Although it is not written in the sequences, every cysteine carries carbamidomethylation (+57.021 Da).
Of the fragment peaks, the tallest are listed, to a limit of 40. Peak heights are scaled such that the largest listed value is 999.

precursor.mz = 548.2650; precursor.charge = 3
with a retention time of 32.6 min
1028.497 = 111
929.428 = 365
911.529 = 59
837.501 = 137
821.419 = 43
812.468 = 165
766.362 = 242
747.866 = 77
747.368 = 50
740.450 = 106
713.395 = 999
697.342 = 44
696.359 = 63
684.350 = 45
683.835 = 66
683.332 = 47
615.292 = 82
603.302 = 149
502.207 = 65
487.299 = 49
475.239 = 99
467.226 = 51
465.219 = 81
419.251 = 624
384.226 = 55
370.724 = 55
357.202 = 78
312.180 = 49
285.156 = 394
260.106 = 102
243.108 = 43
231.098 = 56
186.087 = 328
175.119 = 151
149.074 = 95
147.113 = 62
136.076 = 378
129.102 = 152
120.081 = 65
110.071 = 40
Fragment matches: 175.119 = y1+ +R, 312.180 = y2+ +H, 475.239 = y3+ +Y, 603.302 = y4+ +Q, 766.362 = y5+ +Y, 929.428 = y6+ +Y, 465.219 = y6++, 1028.497 = y7+ +V, 260.106 = b2+ +MQ, 502.207 = b4+ +QN, 615.292 = b5+ +L, 683.835 = y10-NH3++, 747.866 = y11-NH3++, 696.359 = b6-H2O+, 697.342 = b6-NH3+, 110.071 = imm. H, 136.076 = imm. Y
Rank 1: MQQNLVYYQYHR
Posterior probability: 0.99
PTMs: none
Molecular formula: C74H107N21O20S
Calculated monoisotopic mass: 1641.7722 Da
Error: +0.6 ppm
Intensity explained: 37%
Backbone bonds with an ion: 9 of 11
Precursor neutral mass: 1641.773 Da
Residues the ladder does not order: M1-Q2, Q3-N4

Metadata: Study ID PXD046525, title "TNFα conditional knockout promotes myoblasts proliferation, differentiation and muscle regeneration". Species sampled: Mus musculus. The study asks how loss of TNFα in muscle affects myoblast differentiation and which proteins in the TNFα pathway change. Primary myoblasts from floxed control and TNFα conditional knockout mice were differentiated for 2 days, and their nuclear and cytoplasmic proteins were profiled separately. Sample conditions: material: primary myoblasts; genotype: floxed control (Tnf flox); time: 2 days differentiation; extract: cytoplasmic protein fraction. Digestion: trypsin. Setup: Orbitrap Exploris 480, HCD.